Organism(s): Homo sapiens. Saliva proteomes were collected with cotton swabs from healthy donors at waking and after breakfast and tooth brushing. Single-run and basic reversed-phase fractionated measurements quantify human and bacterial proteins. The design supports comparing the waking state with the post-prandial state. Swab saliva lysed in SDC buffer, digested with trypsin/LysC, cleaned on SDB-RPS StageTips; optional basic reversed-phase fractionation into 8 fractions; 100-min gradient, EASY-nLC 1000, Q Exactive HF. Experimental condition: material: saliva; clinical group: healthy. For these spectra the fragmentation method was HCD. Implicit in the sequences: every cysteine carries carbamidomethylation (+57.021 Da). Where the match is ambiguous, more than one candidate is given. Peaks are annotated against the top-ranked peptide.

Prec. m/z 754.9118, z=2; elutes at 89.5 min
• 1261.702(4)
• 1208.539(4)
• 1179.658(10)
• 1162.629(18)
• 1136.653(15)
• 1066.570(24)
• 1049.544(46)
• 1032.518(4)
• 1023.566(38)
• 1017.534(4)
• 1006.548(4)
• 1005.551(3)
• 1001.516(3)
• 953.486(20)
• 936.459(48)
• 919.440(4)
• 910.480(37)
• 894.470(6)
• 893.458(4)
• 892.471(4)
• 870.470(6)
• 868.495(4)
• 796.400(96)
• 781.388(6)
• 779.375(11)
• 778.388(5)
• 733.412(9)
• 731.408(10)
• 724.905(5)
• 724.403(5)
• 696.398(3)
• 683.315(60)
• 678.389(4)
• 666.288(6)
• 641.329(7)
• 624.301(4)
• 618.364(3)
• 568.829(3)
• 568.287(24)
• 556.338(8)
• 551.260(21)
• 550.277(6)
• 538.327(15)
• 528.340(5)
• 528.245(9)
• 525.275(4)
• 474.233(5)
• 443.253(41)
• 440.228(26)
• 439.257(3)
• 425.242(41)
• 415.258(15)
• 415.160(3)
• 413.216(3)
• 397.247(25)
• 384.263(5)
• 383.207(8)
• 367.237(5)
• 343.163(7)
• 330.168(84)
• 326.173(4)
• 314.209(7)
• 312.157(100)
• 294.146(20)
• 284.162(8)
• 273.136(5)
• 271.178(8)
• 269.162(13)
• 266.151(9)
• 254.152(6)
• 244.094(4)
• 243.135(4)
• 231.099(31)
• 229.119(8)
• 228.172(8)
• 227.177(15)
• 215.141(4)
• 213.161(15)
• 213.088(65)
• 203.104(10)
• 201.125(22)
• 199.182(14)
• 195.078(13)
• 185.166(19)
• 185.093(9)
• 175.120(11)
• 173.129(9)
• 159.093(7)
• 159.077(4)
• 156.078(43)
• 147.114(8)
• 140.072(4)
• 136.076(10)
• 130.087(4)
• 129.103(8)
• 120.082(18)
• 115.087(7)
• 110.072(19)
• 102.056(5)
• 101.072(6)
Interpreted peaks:
156.078,y1 +H
269.162,y2 +L
383.207,y3 +N
440.228,y4 +G
568.287,y5 +Q
683.315,y6 +D
796.400,y7 +L
953.486,y8 +R(+0.98)
1066.570,y9 +L
1179.658,y10 +I
231.099,b2 +ET
330.168,b3 +V
443.253,b4 +I
556.338,b5 +L
551.260,y5-NH3
666.288,y6-NH3
778.388,y7-H2O
779.375,y7-NH3
936.459,y8-NH3
1049.544,y9-NH3
525.275,y9-NH3 2+
1162.629,y10-NH3
1261.702,y11-NH3
213.088,b2-H2O
312.157,b3-H2O
425.242,b4-H2O
538.327,b5-H2O
696.398,b6-NH3
102.056,a1
203.104,a2
415.258,a4
528.340,a5
173.129,int. TV-CO
185.166,int. VI-CO
199.182,int. IL-CO
201.125,int. TV
213.161,int. VI
227.177,int. IL
229.119,int. LD
244.094,int. DQ
271.178,int. LR(+0.98)
314.209,int. TVI
384.263,int. ILR(+0.98)
413.216,int. QGNL
415.160,int. DQGN
101.072,immonium Q
110.072,immonium H
Peptide: ETVILR(+0.98)LDQGNLH (0.99)
Mods: citrullination on R6 | Molecular formula: C65H109N19O22 | Backbone bonds with an ion: 11 of 12 | Order not shown by the fragments: E1-T2